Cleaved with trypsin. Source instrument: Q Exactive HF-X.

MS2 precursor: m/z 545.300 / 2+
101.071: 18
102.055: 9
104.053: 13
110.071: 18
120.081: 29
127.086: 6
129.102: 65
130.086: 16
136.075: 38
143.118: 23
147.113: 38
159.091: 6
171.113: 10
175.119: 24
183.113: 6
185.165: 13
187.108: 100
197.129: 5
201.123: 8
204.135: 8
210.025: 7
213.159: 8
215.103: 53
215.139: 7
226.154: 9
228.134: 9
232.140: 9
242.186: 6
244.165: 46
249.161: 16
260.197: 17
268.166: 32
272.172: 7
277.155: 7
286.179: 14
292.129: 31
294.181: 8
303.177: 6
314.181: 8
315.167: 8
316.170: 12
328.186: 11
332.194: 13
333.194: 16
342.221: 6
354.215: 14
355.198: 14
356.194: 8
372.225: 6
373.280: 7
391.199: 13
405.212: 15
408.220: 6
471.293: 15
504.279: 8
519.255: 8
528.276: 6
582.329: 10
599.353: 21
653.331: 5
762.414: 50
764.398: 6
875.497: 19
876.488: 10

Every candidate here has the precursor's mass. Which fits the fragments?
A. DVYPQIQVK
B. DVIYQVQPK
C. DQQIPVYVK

Pick B, DVIYQVQPK. Count of matched b and y ions: 4 for A, 9 for B and 1 for C.

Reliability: 0.99
Identified fragments:
a2: 187.108
y1-18: 129.102
b2: 215.103
y6: 762.414
y2: 244.165
y1: 147.113
Y immonium: 136.075
internal-YQ: 292.129
y5: 599.353
y7: 875.497
Q immonium: 101.071
y1-17: 130.086
internal-IY-28: 249.161
internal-IYQ: 405.212
y4: 471.293
y3-17: 355.198
y3-18: 354.215
internal-VI-28: 185.165
internal-YQV: 391.199
b3: 328.186
y5-17: 582.329
internal-QV: 228.134
y2-18: 226.154
internal-VI: 213.159
internal-QVQ: 356.194
internal-VIYQ: 504.279
internal-YQVQ: 519.255
internal-IY: 277.155
y3: 372.225